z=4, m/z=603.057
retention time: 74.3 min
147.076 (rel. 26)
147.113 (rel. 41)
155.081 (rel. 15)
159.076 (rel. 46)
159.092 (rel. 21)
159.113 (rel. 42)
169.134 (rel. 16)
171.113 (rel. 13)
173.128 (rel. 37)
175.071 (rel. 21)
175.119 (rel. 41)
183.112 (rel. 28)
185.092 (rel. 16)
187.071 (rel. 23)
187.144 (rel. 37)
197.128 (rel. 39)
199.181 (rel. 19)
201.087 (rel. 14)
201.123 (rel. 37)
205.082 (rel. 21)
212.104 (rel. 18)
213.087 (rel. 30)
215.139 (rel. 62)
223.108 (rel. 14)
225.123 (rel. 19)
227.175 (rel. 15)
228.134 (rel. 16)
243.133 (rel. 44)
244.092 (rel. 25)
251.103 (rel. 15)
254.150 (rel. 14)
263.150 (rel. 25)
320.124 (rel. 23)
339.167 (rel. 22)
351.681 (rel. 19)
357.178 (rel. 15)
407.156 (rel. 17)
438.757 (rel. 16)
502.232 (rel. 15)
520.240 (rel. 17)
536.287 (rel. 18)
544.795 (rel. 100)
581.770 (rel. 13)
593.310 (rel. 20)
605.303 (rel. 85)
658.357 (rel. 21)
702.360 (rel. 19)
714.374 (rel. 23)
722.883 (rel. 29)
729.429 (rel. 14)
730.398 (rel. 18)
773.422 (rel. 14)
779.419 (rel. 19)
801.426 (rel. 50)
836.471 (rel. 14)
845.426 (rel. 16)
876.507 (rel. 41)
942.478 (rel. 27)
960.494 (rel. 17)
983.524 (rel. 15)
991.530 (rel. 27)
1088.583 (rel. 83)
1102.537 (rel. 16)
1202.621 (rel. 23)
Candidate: SSYSLADQLELNPDFSRPNKK
Posterior probability: 0.99
Modified residues: none; Molecular formula: C105H165N29O36; Explained intensity: 35%; Cleavages seen: 10 of 20; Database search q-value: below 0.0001; Protein: Glycogen debranching enzyme (AGL, A8BQB4); Position in protein: 171-191; Precursor neutral mass: 2408.199 Da; Residues whose order the peaks leave open: Y3-Q8, S16-K20
Peak annotations: y(1) 147.113 | y(6) 729.429 | y(7) 876.507 | y(7)²⁺ 438.757 | y(8) 991.530 | y(9) 1088.583 | y(9)²⁺ 544.795 | y(10) 1202.621 | y(11)²⁺ 658.357 | y(12)²⁺ 722.883 | y(13)²⁺ 779.419 | b(2) 175.071 | y(9)-NH3²⁺ 536.287 | y(10)-NH3²⁺ 593.310 | y(12)-NH3²⁺ 714.374 | b(3)-H2O 320.124 | b(4)-H2O 407.156 | b(5)-H2O 520.240 | a(2) 147.076 | int DQL 357.178

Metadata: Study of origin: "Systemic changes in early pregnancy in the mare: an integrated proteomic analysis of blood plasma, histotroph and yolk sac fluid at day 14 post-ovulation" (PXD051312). The biological source of the sample is Equus caballus. Enzyme used for proteolysis: trypsin. The spectra were recorded with HCD fragmentation.